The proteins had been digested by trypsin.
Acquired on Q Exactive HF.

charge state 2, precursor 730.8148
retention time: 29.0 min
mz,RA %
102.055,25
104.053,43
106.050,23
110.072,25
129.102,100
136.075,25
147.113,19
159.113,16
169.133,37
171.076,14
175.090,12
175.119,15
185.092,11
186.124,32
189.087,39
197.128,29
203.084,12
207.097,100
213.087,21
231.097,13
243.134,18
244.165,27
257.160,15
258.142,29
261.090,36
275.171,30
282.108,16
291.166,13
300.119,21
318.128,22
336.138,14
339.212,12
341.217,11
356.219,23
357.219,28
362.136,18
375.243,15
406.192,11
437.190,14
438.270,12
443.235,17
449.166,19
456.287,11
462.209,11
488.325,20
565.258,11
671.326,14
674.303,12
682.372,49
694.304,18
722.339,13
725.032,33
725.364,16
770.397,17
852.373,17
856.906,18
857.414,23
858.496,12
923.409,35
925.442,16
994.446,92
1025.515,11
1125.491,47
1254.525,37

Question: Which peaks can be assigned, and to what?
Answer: Imm-E (102.06); Imm-M (104.05); y1 (106.05); Imm-Y (136.08); b2 (186.12); y2-H2O (189.09); y2 (207.10); y3-H2O (318.13); y3 (336.14); MET internal (362.14); y4-H2O (449.17); b9^2+ (462.21); b5 (565.26); b6 (694.30); b8 (852.37); b9 (923.41); b10 (994.45); b11 (1125.49); b12 (1254.53)

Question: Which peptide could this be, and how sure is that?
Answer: {"GKYSEESAAAMETS": "99%"}

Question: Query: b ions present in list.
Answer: b2, b5, b6, b8, b9, b10, b11 and b12.

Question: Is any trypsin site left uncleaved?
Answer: 1 skipped, after K2.

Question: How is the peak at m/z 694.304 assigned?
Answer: The peak at m/z 694.304 is the ion b6, which here means the first 6 residues (GKYSEE), charge 1+.